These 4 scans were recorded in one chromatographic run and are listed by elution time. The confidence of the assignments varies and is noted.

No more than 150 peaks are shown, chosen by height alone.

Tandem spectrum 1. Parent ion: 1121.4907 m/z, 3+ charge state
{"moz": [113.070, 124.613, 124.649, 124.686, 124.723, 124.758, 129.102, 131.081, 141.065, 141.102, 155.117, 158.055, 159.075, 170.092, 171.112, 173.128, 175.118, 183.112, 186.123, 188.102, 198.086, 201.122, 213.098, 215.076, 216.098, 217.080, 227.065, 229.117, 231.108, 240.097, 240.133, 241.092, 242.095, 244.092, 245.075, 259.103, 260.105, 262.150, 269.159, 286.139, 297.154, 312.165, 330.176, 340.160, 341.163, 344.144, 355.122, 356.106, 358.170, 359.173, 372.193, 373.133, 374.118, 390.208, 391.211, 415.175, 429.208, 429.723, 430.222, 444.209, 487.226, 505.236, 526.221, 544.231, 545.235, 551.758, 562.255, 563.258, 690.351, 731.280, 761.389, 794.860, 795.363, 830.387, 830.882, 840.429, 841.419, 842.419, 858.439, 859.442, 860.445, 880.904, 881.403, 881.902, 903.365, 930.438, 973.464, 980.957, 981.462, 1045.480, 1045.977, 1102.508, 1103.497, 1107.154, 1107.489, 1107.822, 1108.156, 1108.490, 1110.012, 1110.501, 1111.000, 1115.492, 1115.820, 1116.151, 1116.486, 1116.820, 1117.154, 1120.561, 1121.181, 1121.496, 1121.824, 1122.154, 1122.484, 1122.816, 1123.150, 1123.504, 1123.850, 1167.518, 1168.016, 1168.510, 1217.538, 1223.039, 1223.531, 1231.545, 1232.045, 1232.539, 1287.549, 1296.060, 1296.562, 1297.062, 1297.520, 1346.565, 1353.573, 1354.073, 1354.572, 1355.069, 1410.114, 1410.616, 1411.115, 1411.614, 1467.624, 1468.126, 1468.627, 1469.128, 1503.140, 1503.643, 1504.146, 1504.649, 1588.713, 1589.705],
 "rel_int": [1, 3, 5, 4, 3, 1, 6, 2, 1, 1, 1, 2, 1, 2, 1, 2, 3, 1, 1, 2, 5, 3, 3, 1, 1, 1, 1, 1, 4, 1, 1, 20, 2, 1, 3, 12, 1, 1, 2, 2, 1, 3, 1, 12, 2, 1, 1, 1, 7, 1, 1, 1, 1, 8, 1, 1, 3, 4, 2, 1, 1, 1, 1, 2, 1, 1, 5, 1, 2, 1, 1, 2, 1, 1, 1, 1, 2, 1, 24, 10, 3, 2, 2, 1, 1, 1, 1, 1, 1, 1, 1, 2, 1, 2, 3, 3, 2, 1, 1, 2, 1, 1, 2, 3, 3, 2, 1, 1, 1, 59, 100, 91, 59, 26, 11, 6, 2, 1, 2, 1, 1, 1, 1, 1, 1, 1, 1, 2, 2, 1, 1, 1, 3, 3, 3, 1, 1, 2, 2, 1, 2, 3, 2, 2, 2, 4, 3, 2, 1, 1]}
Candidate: (carb)-GGTVADLDEQDEETVTAGGKEDEDPAKGDQSR
P(correct): 90%
Chemical formula: C133H212N40O62; Bonds covered: 28 of 31; Order not shown by the fragments: G1-G2, G18-K20
Peak identities: 131.081 -> GT-CO internal, 141.065 -> GT-H2O internal, 158.055 -> b2, 159.075 -> GT internal, 171.112 -> VA internal, 173.128 -> TV-CO internal, 175.118 -> y1, 183.112 -> TV-H2O internal, 186.123 -> GK internal, 188.102 -> QS-CO internal, 198.086 -> QS-H2O internal, 201.122 -> TV internal, 216.098 -> QS internal, 217.080 -> DE-CO internal, 227.065 -> DE-H2O internal, 229.117 -> DL internal, 231.108 -> a3, 241.092 -> b3-H2O, 242.095 -> b3-H2O 13C, 244.092 -> QD internal, 245.075 -> DE internal, 259.103 -> b3, 260.105 -> b3 13C, 262.150 -> y2, 286.139 -> VAD internal, 330.176 -> a4, 340.160 -> b4-H2O, 341.163 -> b4-H2O 13C, 344.144 -> DLD internal, 355.122 -> DEQ-H2O internal, 356.106 -> DEE-H2O internal, 358.170 -> b4, 359.173 -> b4 13C, 372.193 -> y3-H2O, 373.133 -> DEQ internal, 374.118 -> DEE internal, 390.208 -> y3, 391.211 -> y3 13C, 429.208 -> b5, 429.723 -> y8++, 430.222 -> y8++ 13C, 487.226 -> y4-H2O, 505.236 -> y4, 526.221 -> b6-H2O, 544.231 -> b6, 545.235 -> b6 13C, 551.758 -> y10++, 562.255 -> y5, 563.258 -> y5 13C, 690.351 -> y6, 761.389 -> y7, 794.860 -> y15++, 795.363 -> y15++ 13C, 830.387 -> y16++, 830.882 -> y16++ 13C, 840.429 -> y8-H2O, 841.419 -> y8-NH3, 842.419 -> y8-NH3 13C, 858.439 -> y8, 859.442 -> y8 13C, 860.445 -> y8 13C2, 880.904 -> y17++, 881.403 -> y17++ 13C, 881.902 -> y17++ 13C2, 930.438 -> y18++, 973.464 -> y9, 980.957 -> y19++, 981.462 -> y19++ 13C, 1045.480 -> y20++, 1045.977 -> y20++ 13C, 1102.508 -> y10, 1110.012 -> y21++, 1115.492 -> prec-H2O+++, 1115.820 -> prec-NH3+++, 1116.151 -> prec-NH3+++ 13C, 1116.486 -> prec-NH3+++ 13C2, 1116.820 -> prec-NH3+++ 13C3, 1121.496 -> prec+++, 1121.824 -> prec+++ 13C, 1122.154 -> prec+++ 13C2, 1122.484 -> prec+++ 13C3, 1167.518 -> y22++, 1168.016 -> y22++ 13C, 1168.510 -> y22++ 13C2, 1217.538 -> y11, 1223.039 -> y23-NH3++, 1223.531 -> y23-NH3++ 13C, 1231.545 -> y23++, 1232.045 -> y23++ 13C, 1232.539 -> y23++ 13C2, 1287.549 -> y24-NH3++, 1296.060 -> y24++, 1296.562 -> y24++ 13C, 1297.062 -> y24++ 13C2, 1346.565 -> y12, 1353.573 -> y25++, 1354.073 -> y25++ 13C, 1354.572 -> y25++ 13C2, 1355.069 -> y25++ 13C3, 1410.114 -> y26++, 1410.616 -> y26++ 13C, 1411.115 -> y26++ 13C2, 1411.614 -> y26++ 13C3, 1467.624 -> y27++, 1468.126 -> y27++ 13C, 1468.627 -> y27++ 13C2, 1469.128 -> y27++ 13C3, 1503.140 -> y28++, 1503.643 -> y28++ 13C, 1504.146 -> y28++ 13C2, 1504.649 -> y28++ 13C3, 1588.713 -> y15, 1589.705 -> y15 13C

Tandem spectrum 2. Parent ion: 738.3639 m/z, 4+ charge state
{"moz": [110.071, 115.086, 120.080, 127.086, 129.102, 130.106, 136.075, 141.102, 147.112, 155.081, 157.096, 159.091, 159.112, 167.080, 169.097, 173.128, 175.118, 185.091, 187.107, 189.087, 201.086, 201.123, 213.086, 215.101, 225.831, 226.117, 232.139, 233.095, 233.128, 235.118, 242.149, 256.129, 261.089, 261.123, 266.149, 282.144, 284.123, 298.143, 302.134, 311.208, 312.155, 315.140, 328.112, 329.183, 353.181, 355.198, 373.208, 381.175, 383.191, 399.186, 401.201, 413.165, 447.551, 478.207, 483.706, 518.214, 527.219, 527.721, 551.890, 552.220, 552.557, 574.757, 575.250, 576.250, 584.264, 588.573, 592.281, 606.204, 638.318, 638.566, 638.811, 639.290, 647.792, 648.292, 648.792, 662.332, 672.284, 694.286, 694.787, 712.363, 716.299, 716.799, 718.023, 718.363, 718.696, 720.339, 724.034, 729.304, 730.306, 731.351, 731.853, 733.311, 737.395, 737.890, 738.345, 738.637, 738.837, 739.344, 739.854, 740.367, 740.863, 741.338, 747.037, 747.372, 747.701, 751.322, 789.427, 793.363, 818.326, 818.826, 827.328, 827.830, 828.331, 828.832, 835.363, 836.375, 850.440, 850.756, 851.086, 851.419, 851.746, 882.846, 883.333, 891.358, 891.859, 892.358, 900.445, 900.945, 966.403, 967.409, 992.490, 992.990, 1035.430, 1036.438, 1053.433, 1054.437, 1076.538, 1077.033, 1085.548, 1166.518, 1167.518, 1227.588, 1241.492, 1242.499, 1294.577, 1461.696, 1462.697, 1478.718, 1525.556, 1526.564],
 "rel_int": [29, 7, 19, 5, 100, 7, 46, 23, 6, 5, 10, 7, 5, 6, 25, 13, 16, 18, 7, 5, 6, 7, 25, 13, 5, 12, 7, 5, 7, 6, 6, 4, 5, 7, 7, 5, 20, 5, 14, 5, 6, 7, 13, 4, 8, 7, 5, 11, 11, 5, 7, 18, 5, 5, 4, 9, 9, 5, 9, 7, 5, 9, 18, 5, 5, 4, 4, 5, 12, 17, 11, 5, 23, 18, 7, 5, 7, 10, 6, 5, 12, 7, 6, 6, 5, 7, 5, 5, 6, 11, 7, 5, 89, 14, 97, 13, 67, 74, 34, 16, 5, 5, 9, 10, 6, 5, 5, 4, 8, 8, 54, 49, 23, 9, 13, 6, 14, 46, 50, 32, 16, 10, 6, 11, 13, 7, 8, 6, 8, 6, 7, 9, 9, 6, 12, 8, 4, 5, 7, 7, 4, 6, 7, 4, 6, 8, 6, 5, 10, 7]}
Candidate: VDSVPDVSPAPSPAGIPHGSQTIGN(-nh3)HFQR
P(correct): 25%
Next best: VDSVPDVSPAPSPAGIPHGSQTIGNHFQ(-nh3)R (prob. 10%)
The peaks do not settle the modification site.
Peak identities under the best match: 110.071 -> H immonium, 120.080 -> F immonium, 175.118 -> y1, 187.107 -> a2, 215.101 -> b2, 226.117 -> PAG internal, 242.149 -> AGI internal, 256.129 -> SPA internal, 266.149 -> PAP internal, 282.144 -> PSP internal, 284.123 -> b3-H2O, 302.134 -> b3, 312.155 -> VPD internal, 353.181 -> SPAP internal, 355.198 -> VSPA internal, 373.208 -> a4, 383.191 -> b4-H2O, 399.186 -> DSVP internal, 401.201 -> b4, 718.023 -> y21+++, 718.363 -> y21+++ 13C, 718.696 -> y21+++ 13C2, 731.351 -> y13++, 731.853 -> y13++ 13C, 741.338 -> y6, 747.037 -> y22+++, 747.372 -> y22+++ 13C, 747.701 -> y22+++ 13C2, 850.756 -> y25+++, 851.086 -> y25+++ 13C, 851.419 -> y25+++ 13C2, 851.746 -> y25+++ 13C3, 900.445 -> y17++, 900.945 -> y17++ 13C, 992.490 -> y19++, 992.990 -> y19++ 13C, 1076.538 -> y21++, 1077.033 -> y21++ 13C, 1227.588 -> y11, 1461.696 -> y13, 1462.697 -> y13 13C

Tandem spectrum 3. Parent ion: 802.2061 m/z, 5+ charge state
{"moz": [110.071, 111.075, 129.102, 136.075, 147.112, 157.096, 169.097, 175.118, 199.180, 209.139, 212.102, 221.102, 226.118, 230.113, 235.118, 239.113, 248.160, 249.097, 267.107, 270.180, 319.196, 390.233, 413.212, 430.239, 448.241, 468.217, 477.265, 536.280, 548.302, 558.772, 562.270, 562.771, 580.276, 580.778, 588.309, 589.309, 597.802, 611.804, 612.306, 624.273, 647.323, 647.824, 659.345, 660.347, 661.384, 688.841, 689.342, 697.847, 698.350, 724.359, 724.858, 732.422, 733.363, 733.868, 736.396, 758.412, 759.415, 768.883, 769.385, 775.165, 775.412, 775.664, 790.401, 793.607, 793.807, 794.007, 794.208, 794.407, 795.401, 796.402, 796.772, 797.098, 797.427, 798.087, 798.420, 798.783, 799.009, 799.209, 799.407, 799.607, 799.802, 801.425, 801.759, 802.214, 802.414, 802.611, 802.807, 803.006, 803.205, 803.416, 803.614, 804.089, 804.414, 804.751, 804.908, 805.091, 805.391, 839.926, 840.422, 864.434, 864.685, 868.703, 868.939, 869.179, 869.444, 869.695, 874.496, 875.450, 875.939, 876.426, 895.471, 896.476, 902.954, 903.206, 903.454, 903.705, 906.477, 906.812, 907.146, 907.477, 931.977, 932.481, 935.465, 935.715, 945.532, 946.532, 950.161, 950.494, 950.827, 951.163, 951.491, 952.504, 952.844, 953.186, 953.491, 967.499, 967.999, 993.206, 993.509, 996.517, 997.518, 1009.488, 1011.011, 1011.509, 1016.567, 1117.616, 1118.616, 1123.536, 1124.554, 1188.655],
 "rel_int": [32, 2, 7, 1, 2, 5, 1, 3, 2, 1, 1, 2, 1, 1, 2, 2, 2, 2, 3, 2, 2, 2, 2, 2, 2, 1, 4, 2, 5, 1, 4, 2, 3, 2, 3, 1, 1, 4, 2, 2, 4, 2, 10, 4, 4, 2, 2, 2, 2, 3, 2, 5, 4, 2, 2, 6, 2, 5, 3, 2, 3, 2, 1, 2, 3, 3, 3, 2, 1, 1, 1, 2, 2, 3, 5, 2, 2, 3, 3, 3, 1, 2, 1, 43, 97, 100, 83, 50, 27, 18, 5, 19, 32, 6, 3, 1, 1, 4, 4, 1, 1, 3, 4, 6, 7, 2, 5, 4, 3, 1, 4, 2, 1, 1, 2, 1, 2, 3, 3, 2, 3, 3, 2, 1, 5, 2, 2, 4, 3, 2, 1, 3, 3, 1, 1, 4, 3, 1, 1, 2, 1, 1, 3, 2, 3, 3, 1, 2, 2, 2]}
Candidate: (carb)-LIEHPSSSHQMLSEIRPQAIEQVQTQTHVASAPASR
P(correct): 40%
Peak identities: 110.071 -> H immonium, 111.075 -> H immonium 13C, 129.102 -> a1, 157.096 -> b1, 175.118 -> y1, 212.102 -> ASA-H2O internal, 230.113 -> ASA internal, 270.180 -> b2, 413.212 -> y4-NH3, 430.239 -> y4, 448.241 -> y9++, 468.217 -> TQTH internal, 536.280 -> b4, 580.276 -> b10++, 580.778 -> b10++ 13C, 588.309 -> y6, 589.309 -> y6 13C, 624.273 -> PSSSHQ internal, 659.345 -> y7, 660.347 -> y7 13C, 758.412 -> y8, 759.415 -> y8 13C, 895.471 -> y9, 896.476 -> y9 13C, 903.454 -> y17-NH3++, 906.477 -> y25+++, 906.812 -> y25+++ 13C, 907.146 -> y25+++ 13C2, 907.477 -> y25+++ 13C3, 950.161 -> y26+++, 950.494 -> y26+++ 13C, 950.827 -> y26+++ 13C2, 951.163 -> y26+++ 13C3, 996.517 -> y10, 997.518 -> y10 13C

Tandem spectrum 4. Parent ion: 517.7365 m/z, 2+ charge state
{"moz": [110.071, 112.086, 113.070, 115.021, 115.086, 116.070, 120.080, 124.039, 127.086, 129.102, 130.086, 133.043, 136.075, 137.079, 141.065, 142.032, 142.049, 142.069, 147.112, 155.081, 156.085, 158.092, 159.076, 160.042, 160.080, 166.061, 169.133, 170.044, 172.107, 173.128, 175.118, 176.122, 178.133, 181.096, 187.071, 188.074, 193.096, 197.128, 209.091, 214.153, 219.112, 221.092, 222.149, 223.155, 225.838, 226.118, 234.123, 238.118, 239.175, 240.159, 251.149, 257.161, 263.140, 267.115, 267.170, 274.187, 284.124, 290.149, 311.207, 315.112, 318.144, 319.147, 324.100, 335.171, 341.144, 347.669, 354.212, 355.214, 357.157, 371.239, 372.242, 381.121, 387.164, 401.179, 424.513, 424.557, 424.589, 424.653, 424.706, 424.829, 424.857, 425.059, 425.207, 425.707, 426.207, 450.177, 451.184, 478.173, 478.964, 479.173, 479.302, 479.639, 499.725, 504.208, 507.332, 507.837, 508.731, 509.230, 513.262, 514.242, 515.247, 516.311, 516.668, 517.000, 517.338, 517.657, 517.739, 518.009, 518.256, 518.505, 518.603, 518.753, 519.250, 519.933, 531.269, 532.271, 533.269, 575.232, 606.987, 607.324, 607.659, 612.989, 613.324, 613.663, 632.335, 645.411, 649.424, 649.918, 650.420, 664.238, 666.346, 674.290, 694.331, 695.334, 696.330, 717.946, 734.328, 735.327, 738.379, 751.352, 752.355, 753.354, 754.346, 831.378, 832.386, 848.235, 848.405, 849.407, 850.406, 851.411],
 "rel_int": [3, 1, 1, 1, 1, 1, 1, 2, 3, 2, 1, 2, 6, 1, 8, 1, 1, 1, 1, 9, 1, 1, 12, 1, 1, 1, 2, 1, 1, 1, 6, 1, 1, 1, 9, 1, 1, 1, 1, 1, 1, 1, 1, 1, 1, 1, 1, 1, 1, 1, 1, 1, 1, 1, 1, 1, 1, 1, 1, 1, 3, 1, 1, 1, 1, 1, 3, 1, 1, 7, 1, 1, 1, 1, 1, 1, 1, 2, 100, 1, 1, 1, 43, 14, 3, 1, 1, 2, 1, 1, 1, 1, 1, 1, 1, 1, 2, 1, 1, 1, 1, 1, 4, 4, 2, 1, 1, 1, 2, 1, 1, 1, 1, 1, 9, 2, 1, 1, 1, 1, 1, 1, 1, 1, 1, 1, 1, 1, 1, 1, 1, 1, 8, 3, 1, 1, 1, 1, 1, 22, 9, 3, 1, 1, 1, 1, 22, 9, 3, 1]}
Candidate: GEPGYC(cam)PVR
P(correct): 99%
Chemical formula: C44H67N13O14S; Bonds covered: 7 of 8; Order not shown by the fragments: G1-E2
Peak identities: 112.086 -> R-NH3 immonium, 127.086 -> PG-CO internal, 133.043 -> C(cam) immonium, 136.075 -> Y immonium, 137.079 -> Y immonium 13C, 155.081 -> PG internal, 156.085 -> PG internal 13C, 158.092 -> y1-NH3, 159.076 -> a2, 160.080 -> a2 13C, 169.133 -> PV-CO internal, 175.118 -> y1, 176.122 -> y1 13C, 187.071 -> b2, 188.074 -> b2 13C, 193.096 -> GY-CO internal, 197.128 -> PV internal, 221.092 -> GY internal, 257.161 -> y2-NH3, 274.187 -> y2, 284.124 -> b3, 318.144 -> PGY internal, 319.147 -> PGY internal 13C, 324.100 -> YC(cam) internal, 341.144 -> b4, 347.669 -> y5++, 354.212 -> y3-NH3, 355.214 -> y3-NH3 13C, 357.157 -> C(cam)PV internal, 371.239 -> y3, 372.242 -> y3 13C, 381.121 -> GYC(cam) internal, 424.706 -> y7++, 478.173 -> PGYC(cam) internal, 479.173 -> PGYC(cam) internal 13C, 504.208 -> b5, 508.731 -> prec-H2O++, 509.230 -> prec-H2O++ 13C, 513.262 -> y4-H2O, 514.242 -> y4-NH3, 515.247 -> y4-NH3 13C, 517.739 -> prec++, 531.269 -> y4, 532.271 -> y4 13C, 664.238 -> b6, 674.290 -> PGYC(cam)PV internal, 694.331 -> y5, 695.334 -> y5 13C, 734.328 -> y6-NH3, 735.327 -> y6-NH3 13C, 751.352 -> y6, 752.355 -> y6 13C, 753.354 -> y6 13C2, 831.378 -> y7-NH3, 832.386 -> y7-NH3 13C, 848.405 -> y7, 849.407 -> y7 13C, 850.406 -> y7 13C2, 851.411 -> y7 13C3

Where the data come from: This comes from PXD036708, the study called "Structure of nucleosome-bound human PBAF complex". The sample under study is from Homo sapiens. Sample conditions: strain: Expi293F; material: purified recombinant PBAF complex bound to acetylated nucleosome; treatment: DSS cross-linking with ADP-BeF3. The proteins had been digested by trypsin. The fragmentation method was HCD, and the measurements were made on Q Exactive.